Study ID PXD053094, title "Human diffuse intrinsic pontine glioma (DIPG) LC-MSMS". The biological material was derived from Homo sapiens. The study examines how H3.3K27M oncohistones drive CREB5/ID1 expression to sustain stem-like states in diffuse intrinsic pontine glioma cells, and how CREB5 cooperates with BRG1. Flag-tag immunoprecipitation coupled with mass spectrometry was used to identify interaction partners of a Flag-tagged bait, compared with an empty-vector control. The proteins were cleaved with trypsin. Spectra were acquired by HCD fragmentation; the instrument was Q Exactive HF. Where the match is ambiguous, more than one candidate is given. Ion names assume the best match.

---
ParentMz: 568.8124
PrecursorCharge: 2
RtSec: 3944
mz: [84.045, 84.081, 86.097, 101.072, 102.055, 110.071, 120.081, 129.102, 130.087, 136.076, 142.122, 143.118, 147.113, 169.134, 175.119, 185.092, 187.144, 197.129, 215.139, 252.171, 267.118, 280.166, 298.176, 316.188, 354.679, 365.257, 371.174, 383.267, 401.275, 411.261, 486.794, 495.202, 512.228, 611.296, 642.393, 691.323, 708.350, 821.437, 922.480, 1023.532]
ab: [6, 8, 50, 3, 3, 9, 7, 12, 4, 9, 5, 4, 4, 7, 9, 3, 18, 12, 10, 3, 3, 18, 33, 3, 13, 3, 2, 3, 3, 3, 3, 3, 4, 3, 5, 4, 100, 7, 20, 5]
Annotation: 175.119 = y1, 512.228 = y3, 611.296 = y4, 708.350 = y5, 354.679 = y5 2+, 821.437 = y6, 922.480 = y7, 1023.532 = y8, 215.139 = b2, 316.188 = b3, 495.202 = y3-NH3, 691.323 = y5-NH3, 197.129 = b2-H2O, 298.176 = b3-H2O, 411.261 = b4-H2O, 187.144 = a2, 371.174 = internal PVC(pam), 86.097 = immonium L/I, 136.076 = immonium Y
Top hit: ITTIPVC(pam)YR [99%]
Molecular formula: C51H85N13O14S; Theoretical neutral mass: 1135.6060 Da; Mass error: +3.8 ppm; Explained intensity: 73%; From protein: DISP complex protein LRCH3 (LRCH3, Q96II8); Location: 230-238; Precursor neutral mass: 1135.610 Da